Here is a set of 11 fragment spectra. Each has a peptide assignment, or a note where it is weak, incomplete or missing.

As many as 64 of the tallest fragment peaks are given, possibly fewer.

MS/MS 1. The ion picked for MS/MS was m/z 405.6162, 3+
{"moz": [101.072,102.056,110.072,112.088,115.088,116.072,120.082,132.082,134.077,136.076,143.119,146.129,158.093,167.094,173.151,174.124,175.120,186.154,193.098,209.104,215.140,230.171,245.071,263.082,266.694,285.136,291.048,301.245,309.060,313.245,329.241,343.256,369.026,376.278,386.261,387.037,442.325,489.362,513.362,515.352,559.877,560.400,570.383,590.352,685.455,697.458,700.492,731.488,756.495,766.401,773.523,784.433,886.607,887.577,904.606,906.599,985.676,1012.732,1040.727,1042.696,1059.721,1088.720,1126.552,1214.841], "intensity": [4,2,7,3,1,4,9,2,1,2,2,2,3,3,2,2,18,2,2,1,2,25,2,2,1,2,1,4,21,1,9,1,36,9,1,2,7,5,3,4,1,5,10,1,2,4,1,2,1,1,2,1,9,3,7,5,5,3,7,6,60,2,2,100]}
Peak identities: 175.120 y(1) +R; 266.694 y(2)^2 +K(tmt); 773.523 y(5) +AGL; 886.607 y(6) +L; 329.241 b(1) +(tmt)-V; 442.325 b(2) +L; 513.362 b(3) +A; 570.383 b(4) +G; 1040.727 b(6) +LK(tmt); 158.093 y(1)-NH3; 515.352 y(2)-NH3; 685.455 y(4)-NH3; 756.495 y(5)-NH3; 301.245 a(1); 1012.732 a(6); 1214.841 precursor; 112.088 Imm-R-NH3; 230.171 intact tag
Plausible peptides:
* (tmt)-VLAGLK(tmt)R (95%)
Modifications: a TMT 6/10/11-plex tag on the N-terminus and a TMT 6/10/11-plex tag on K6
Residues the ladder does not order: none

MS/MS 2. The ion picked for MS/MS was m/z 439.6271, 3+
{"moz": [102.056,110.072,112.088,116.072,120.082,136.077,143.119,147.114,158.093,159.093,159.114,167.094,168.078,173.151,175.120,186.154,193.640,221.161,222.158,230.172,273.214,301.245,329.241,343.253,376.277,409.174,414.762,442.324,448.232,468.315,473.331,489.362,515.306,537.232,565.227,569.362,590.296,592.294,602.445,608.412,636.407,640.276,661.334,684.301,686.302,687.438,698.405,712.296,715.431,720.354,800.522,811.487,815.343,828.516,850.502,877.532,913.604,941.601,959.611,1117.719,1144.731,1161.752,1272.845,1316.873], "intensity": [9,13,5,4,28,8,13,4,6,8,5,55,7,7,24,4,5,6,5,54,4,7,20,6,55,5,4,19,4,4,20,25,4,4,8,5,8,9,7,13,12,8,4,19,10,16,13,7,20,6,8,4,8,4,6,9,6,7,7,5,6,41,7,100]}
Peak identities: 376.277 y(1) +K(tmt); 489.362 y(2) +L; 602.445 y(3) +L; 193.640 b(1)^2 +(tmt)-R; 715.431 b(4) +VTE; 828.516 b(5) +L; 414.762 b(5)^2; 941.601 b(6) +L; 913.604 y(6)-H2O; 468.315 b(2)-NH3; 569.362 b(3)-NH3; 698.405 b(4)-NH3; 811.487 b(5)-NH3; 687.438 a(4); 800.522 a(5); 1316.873 precursor; 102.056 Imm-E; 112.088 Imm-R-NH3; 230.172 intact tag
Plausible peptides:
* (tmt)-RVTELLK(tmt) (45%)
* none of these (55%)

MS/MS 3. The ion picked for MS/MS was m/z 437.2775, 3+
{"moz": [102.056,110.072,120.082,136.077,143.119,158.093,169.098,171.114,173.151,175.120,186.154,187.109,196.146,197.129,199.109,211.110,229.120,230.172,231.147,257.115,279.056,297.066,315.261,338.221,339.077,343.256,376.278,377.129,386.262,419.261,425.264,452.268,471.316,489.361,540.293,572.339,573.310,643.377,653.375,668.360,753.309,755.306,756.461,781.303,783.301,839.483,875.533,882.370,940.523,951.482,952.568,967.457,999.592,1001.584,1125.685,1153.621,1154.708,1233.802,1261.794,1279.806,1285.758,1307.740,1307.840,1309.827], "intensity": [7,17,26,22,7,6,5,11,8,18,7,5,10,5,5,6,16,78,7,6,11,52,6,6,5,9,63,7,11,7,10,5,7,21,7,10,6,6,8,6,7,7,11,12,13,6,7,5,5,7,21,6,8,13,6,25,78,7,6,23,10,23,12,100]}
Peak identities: no assignments
Plausible peptides: unidentified

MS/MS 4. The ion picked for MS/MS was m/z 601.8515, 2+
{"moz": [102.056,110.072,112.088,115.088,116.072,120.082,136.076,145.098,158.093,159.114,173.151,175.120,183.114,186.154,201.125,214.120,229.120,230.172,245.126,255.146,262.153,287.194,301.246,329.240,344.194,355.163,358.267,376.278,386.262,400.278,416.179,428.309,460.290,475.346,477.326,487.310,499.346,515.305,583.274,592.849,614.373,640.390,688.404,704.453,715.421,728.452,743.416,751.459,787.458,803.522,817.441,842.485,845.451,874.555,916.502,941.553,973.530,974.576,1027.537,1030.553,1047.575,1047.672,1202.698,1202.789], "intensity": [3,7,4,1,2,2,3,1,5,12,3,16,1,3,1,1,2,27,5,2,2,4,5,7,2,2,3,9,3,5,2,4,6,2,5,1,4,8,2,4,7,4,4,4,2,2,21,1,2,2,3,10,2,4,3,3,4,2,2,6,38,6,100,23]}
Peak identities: 175.120 y(1) +R; 262.153 y(2) +S; 460.290 y(4) +VV; 688.404 y(6) +VE; 817.441 y(7) +E; 287.194 b(1) +(tmt)-G; 386.262 b(2) +V; 515.305 b(3) +E; 614.373 b(4) +V; 743.416 b(5) +E; 842.485 b(6) +V; 941.553 b(7) +V; 158.093 y(1)-NH3; 245.126 y(2)-NH3; 344.194 y(3)-NH3; 358.267 a(2); 487.310 a(3); 715.421 a(5); 592.849 precursor-H2O^2; 1202.698 precursor; 102.056 Imm-E; 112.088 Imm-R-NH3; 230.172 intact tag
Plausible peptides:
* (tmt)-GVEVEVVSR (98%)
Modifications: a TMT 6/10/11-plex tag on the N-terminus
Residues the ladder does not order: none

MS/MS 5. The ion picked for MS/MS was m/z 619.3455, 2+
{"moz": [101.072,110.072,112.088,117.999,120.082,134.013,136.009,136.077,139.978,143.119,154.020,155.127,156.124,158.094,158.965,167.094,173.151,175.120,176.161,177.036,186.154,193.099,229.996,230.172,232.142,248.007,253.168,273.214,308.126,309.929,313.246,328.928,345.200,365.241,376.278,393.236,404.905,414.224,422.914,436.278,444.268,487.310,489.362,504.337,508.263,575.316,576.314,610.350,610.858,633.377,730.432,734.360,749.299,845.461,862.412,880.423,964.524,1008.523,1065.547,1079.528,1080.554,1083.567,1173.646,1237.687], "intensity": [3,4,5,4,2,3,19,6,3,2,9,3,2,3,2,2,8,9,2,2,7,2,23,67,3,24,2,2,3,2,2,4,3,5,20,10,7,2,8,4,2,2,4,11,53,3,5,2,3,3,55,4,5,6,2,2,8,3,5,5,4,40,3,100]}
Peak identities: 376.278 y(1) +K(tmt); 504.337 y(3) +GA; 633.377 y(4) +E; 730.432 y(5) +P; 845.461 y(6) +D; 393.236 b(1) +(tmt)-Y; 508.263 b(2) +D; 734.360 b(4) +PE; 862.412 b(6) +GA; 487.310 y(3)-NH3; 414.224 y(6)-H2O^2; 365.241 a(1); 1237.687 precursor; 136.077 Imm-Y; 230.172 intact tag
Plausible peptides:
* (tmt)-YDPEGAK(tmt) (70%)
* none of these (30%)

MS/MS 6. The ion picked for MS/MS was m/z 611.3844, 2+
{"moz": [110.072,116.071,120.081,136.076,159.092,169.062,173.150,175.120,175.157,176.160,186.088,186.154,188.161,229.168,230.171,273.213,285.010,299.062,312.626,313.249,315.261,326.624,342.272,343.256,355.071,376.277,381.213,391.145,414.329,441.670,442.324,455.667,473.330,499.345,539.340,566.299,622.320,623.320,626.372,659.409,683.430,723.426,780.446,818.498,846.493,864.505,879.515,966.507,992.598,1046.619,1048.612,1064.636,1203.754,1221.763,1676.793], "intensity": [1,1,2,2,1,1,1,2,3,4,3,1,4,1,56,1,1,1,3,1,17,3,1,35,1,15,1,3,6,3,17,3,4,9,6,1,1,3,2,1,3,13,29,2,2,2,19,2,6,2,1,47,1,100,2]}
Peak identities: 376.277 y(1) +K(tmt); 539.340 y(2) +Y; 626.372 y(3) +S; 723.426 y(4) +P; 780.446 y(5) +G; 879.515 y(6) +V; 343.256 b(1) +(tmt)-L; 442.324 b(2) +V; 499.345 b(3) +G; 683.430 b(5) +PS; 846.493 b(6) +Y; 315.261 a(1); 414.329 a(2); 818.498 a(6); 1221.763 precursor; 136.076 Imm-Y; 230.171 intact tag
Plausible peptides:
* (tmt)-LVGPSYK(tmt) (95%)
Modifications: a TMT 6/10/11-plex tag on the N-terminus and a TMT 6/10/11-plex tag on K7
Residues the ladder does not order: none

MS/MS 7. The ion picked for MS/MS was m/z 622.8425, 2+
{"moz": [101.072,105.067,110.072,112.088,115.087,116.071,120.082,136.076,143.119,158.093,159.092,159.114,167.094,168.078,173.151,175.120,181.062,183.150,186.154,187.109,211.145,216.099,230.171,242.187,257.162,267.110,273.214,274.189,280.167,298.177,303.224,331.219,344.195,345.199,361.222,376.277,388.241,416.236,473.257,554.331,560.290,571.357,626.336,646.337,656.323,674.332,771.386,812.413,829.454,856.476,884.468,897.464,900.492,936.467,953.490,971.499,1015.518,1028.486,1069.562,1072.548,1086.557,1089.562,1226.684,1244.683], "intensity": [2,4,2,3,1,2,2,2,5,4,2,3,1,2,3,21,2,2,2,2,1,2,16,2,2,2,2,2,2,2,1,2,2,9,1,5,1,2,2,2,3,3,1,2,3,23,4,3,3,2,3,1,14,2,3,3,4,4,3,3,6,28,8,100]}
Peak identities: 175.120 y(1) +R; 274.189 y(2) +V; 361.222 y(3) +S; 571.357 y(5) +PL; 829.454 y(8) +GSN; 900.492 y(9) +A; 345.199 b(1) +(tmt)-D; 416.236 b(2) +A; 473.257 b(3) +G; 560.290 b(4) +S; 674.332 b(5) +N; 771.386 b(6) +P; 884.468 b(7) +L; 971.499 b(8) +S; 158.093 y(1)-NH3; 257.162 y(2)-NH3; 344.195 y(3)-NH3; 554.331 y(5)-NH3; 656.323 b(5)-H2O; 953.490 b(8)-H2O; 388.241 a(2); 646.337 a(5); 856.476 a(7); 1244.683 precursor; 216.099 int AGS; 280.167 int PLS-H2O; 298.177 int PLS; 112.088 Imm-R-NH3; 230.171 intact tag
Plausible peptides:
* (tmt)-DAGSNPLSVR (99%)
Modifications: a TMT 6/10/11-plex tag on the N-terminus
Residues the ladder does not order: none

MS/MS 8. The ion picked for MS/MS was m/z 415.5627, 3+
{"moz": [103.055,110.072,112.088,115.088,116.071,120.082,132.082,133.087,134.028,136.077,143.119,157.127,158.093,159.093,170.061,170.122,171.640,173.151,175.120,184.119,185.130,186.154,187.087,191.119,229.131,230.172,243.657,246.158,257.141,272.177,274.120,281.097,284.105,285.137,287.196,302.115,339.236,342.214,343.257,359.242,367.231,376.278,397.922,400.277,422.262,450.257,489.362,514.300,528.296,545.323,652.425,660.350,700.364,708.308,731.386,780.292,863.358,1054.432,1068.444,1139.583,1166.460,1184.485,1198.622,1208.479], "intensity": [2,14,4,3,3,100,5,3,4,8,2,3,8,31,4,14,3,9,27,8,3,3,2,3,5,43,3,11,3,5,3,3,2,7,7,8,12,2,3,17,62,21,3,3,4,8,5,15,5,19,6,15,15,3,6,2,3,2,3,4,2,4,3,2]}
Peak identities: 175.120 y(1) +R; 246.158 y(2) +A; 359.242 y(3) +L; 545.323 y(4) +W; 660.350 y(5) +D; 731.386 y(6) +A; 367.231 b(1) +(tmt)-H; 184.119 b(1)^2; 514.300 b(2) +F; 700.364 b(4) +AD; 158.093 y(1)-NH3; 229.131 y(2)-NH3; 342.214 y(3)-NH3; 528.296 y(4)-NH3; 339.236 a(1); 185.130 int LA; 274.120 int DW-CO; 302.115 int DW; 110.072 Imm-H; 112.088 Imm-R-NH3; 120.082 Imm-F; 159.093 Imm-W; 230.172 intact tag
Plausible peptides:
* (tmt)-HFADWLAR (99%)
Modifications: a TMT 6/10/11-plex tag on the N-terminus
Residues the ladder does not order: none

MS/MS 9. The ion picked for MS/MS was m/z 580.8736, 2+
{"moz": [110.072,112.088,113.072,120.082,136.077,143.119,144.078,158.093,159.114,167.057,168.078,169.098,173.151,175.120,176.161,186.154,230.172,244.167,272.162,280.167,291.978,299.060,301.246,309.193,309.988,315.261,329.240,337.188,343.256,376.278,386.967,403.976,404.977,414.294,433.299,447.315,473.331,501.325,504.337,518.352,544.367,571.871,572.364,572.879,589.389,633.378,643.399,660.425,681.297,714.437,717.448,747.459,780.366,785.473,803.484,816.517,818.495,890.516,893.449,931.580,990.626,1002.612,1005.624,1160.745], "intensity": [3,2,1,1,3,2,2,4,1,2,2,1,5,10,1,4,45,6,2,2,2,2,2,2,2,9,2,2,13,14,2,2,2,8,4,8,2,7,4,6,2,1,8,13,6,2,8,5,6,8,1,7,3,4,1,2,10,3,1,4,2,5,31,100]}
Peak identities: 376.278 y(1) +K(tmt); 447.315 y(2) +A; 518.352 y(3) +A; 589.389 y(4) +A; 660.425 y(5) +A; 747.459 y(6) +S; 818.495 y(7) +A; 343.256 b(1) +(tmt)-L; 414.294 b(2) +A; 501.325 b(3) +S; 572.364 b(4) +A; 643.399 b(5) +A; 714.437 b(6) +A; 785.473 b(7) +A; 315.261 a(1); 473.331 a(3); 544.367 a(4); 571.871 precursor-H2O^2; 1160.745 precursor; 230.172 intact tag
Plausible peptides:
* (tmt)-LASAAAAK(tmt) (98%)
Modifications: a TMT 6/10/11-plex tag on the N-terminus and a TMT 6/10/11-plex tag on K8
Residues the ladder does not order: none

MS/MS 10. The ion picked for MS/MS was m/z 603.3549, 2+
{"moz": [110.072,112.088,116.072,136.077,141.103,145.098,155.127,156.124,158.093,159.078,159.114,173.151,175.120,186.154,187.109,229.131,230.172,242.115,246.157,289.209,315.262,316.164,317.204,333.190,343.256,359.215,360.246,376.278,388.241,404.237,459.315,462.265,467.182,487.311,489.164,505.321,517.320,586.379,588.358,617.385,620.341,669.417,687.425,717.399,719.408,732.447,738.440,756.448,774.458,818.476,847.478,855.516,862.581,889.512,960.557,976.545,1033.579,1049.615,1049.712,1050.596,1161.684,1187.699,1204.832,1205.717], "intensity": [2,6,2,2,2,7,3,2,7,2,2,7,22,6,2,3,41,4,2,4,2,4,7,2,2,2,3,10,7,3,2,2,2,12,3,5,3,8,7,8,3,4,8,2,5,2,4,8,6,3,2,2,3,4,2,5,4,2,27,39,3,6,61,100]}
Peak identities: 175.120 y(1) +R; 246.157 y(2) +A; 333.190 y(3) +S; 620.341 y(6) +TSV; 719.408 y(7) +V; 818.476 y(8) +V; 889.512 y(9) +A; 317.204 b(1) +(tmt)-S; 388.241 b(2) +A; 487.311 b(3) +V; 586.379 b(4) +V; 687.425 b(5) +T; 774.458 b(6) +S; 960.557 b(8) +VS; 158.093 y(1)-NH3; 229.131 y(2)-NH3; 316.164 y(3)-NH3; 669.417 b(5)-H2O; 756.448 b(6)-H2O; 855.516 b(7)-H2O; 289.209 a(1); 360.246 a(2); 459.315 a(3); 1205.717 precursor; 112.088 Imm-R-NH3; 230.172 intact tag
Plausible peptides:
* (tmt)-SAVVTSVSAR (99%)
Modifications: a TMT 6/10/11-plex tag on the N-terminus
Residues the ladder does not order: none

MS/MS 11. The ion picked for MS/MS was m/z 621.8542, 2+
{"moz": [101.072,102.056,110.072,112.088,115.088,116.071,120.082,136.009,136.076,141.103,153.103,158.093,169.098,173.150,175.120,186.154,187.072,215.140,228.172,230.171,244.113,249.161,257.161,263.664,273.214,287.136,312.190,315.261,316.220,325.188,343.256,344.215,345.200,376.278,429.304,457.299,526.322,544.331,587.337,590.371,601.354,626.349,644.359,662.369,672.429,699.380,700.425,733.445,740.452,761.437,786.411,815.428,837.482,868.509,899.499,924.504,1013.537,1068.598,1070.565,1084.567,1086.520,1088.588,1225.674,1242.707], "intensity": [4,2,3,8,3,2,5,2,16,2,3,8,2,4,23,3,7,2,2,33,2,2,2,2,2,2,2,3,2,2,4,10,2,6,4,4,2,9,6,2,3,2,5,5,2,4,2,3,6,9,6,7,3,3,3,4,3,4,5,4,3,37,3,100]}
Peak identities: 175.120 y(1) +R; 699.380 y(6); 786.411 y(7) +S; 899.499 y(8) +I; 344.215 b(1) +(tmt)-N; 457.299 b(2) +I; 544.331 b(3) +S; 740.452 b(5) +PV; 868.509 b(6) +Q; 1068.598 b(8) +AE; 158.093 y(1)-NH3; 287.136 y(2)-NH3; 526.322 b(3)-H2O; 316.220 a(1); 429.304 a(2); 1242.707 precursor; 325.188 int PVQ; 101.072 Imm-Q; 102.056 Imm-E; 112.088 Imm-R-NH3; 230.171 intact tag
Plausible peptides:
* (tmt)-NISPVQAER (85%)
* none of these (15%)
Modifications: a TMT 6/10/11-plex tag on the N-terminus
Residues the ladder does not order: P4-V5, A7-E8

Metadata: The material is from Cupriavidus necator H16. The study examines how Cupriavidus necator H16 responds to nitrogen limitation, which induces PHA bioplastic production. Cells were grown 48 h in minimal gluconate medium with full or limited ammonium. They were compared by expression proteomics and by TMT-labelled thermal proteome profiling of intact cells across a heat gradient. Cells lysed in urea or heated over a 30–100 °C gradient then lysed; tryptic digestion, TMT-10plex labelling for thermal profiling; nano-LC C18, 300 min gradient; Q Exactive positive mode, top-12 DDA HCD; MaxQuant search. The protease here was trypsin. Data acquired on Q Exactive. Where isotope peaks gave a fragment's charge, it was converted to its singly charged m/z.